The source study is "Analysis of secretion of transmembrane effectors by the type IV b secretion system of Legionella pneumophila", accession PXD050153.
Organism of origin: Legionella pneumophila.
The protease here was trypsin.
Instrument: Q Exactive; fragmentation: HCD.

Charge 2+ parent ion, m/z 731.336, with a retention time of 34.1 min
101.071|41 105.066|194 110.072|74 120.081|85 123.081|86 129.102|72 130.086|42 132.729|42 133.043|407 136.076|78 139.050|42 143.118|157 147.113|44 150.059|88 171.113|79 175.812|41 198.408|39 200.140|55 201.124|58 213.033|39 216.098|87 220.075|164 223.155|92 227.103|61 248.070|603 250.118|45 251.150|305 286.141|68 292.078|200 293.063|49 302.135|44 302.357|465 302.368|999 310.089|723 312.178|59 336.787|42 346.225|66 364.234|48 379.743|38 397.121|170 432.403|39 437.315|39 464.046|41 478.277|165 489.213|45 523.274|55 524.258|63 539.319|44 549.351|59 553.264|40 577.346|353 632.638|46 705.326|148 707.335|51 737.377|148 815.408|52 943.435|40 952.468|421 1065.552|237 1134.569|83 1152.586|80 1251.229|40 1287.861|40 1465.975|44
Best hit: HLINVC[Carbamidomethyl]TNISC[Carbamidomethyl]M
Probability: 99%
Monoisotopic mass: 1460.6574 Da; Bonds covered: 9 of 11; Measured neutral mass: 1460.657 Da; Peptide ends: one end was not made by the enzyme
Annotated peaks: 150.059 (y1), 310.089 (y2), 397.121 (y3), 251.150 (b2), 364.234 (b3), 478.277 (b4), 577.346 (b5), 737.377 (b6), 952.468 (b8), 1065.552 (b9), 1152.586 (b10), 292.078 (y2-H2O), 346.225 (b3-H2O), 1134.569 (b10-H2O), 223.155 (a2), 549.351 (a5), 489.213 (int C[Carbamidomethyl]TNI), 110.072 (H immonium), 133.043 (C(cam) immonium)